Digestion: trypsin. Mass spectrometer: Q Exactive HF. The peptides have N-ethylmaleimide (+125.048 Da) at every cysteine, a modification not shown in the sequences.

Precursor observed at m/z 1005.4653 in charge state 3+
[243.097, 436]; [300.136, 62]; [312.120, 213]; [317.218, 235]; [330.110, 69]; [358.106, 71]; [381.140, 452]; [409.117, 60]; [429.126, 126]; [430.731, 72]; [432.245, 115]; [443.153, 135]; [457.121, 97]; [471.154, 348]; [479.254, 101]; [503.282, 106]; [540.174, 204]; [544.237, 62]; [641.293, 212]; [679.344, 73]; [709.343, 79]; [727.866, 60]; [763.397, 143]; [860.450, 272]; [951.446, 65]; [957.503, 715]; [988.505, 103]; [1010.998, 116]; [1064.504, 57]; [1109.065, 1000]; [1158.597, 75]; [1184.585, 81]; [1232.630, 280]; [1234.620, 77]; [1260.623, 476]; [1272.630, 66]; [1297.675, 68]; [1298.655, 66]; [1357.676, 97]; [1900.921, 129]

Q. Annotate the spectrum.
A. {"243.097": "b2+", "317.218": "y3+", "330.110": "internal EC-CO", "358.106": "internal EC", "429.126": "internal CC-CO", "430.731": "y8++", "432.245": "y4+", "457.121": "internal CC", "471.154": "b3+", "479.254": "y9++", "503.282": "y5+", "544.237": "internal PPYAD", "641.293": "internal PPPYAD", "709.343": "internal PVCQR", "763.397": "y7+", "860.450": "y8+", "957.503": "y9+", "1010.998": "y16++", "1109.065": "y18++", "1158.597": "y19++", "1272.630": "y20++", "1298.655": "y11+"}

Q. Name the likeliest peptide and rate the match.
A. [+42.0106]-AECCVPVCQRPICIPPPYADLGK
Confidence: 99%
Other candidates: none close

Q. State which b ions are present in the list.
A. b2 and b3.

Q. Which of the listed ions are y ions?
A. y3, y4, y5, y7, y8, y9, y11, y16, y18, y19 and y20.